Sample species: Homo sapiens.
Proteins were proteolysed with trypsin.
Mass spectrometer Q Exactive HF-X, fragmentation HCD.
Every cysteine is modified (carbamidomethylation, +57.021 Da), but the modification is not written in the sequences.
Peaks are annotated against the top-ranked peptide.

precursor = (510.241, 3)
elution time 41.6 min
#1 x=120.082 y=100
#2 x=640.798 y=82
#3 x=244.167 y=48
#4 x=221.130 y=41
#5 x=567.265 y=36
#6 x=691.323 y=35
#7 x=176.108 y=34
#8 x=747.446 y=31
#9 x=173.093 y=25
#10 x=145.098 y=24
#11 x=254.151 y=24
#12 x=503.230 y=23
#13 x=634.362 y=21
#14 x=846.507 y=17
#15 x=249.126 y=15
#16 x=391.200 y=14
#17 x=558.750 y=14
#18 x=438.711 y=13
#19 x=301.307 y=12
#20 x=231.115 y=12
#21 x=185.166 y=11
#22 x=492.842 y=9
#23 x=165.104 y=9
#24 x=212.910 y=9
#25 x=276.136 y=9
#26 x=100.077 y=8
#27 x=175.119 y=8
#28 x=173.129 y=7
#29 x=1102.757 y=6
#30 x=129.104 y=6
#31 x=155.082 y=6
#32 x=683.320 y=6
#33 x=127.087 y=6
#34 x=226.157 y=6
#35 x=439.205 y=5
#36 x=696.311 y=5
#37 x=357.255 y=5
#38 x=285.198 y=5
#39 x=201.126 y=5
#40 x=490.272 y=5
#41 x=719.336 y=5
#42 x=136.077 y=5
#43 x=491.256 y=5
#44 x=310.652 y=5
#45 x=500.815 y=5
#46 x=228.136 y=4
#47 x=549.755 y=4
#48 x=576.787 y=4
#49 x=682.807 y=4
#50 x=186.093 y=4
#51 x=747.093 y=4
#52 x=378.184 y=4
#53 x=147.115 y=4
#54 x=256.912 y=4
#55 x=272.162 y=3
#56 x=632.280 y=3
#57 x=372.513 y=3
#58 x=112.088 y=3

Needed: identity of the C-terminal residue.
R (arginine).

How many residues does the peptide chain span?
It contains 12 residues.

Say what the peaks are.
mz,ion
175.119,y1 +R
491.256,y3 +CR
310.652,y4(2+) +E
438.711,y7(2+) +AAN
503.230,y8(2+) +E
567.265,y9(2+) +Q
640.798,y10(2+) +F
691.323,y11(2+) +T
249.126,b2 +FT
558.750,y9-NH3(2+)
632.280,y10-NH3(2+)
682.807,y11-NH3(2+)
231.115,b2-H2O
378.184,b3-H2O
221.130,a2
186.093,int(AN)
276.136,int(FQ)
112.088,imm R-NH3
120.082,imm F
439.205,y7(2+) 13C

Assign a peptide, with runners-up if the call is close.
FTFQEAANECRR
Reliability: high

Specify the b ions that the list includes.
b2.